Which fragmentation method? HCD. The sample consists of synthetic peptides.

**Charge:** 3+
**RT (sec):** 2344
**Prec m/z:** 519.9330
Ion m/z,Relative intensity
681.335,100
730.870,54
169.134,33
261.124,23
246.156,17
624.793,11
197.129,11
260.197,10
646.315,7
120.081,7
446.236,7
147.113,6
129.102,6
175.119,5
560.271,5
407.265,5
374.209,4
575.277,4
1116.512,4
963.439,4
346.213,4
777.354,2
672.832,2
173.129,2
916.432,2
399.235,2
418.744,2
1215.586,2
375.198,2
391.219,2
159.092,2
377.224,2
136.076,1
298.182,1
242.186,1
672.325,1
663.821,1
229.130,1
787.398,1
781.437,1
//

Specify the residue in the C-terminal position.
R, arginine.

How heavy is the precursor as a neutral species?
1556.777 Da; that is (m/z − 1.00728) times 3.

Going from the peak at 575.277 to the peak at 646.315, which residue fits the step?
Between the peaks lies a gap of 71.038, matching alanine (A), for which the residue mass is 71.037.

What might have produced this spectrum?
* PVLERWMAEAEAR	almost certain, 99%

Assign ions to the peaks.
681.335 (y11++), 730.870 (y12++), 169.134 (a2), 246.156 (y2), 624.793 (y10++), 197.129 (b2), 646.315 (y6), 446.236 (y4), 175.119 (y1), 560.271 (y9++), 575.277 (y5), 963.439 (y8), 777.354 (y7), 399.235 (internal LER), 375.198 (y3), 391.219 (b6++), 159.092 (imm. W), 298.182 (b5++), 672.325 (y11-H2O++), 229.130 (y2-NH3), 781.437 (b6)

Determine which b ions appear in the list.
b2, b5 and b6.

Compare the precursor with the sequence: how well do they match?
Calculated m/z 519.9329 implies an error of +0.1 ppm.

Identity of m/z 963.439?
The signal at m/z 963.439 is annotated y8: the last 8 residues (WMAEAEAR), charge 1+.

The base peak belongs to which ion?
m/z 681.335 corresponds to y11++, i.e. the last 11 residues (LERWMAEAEAR), charge 2+.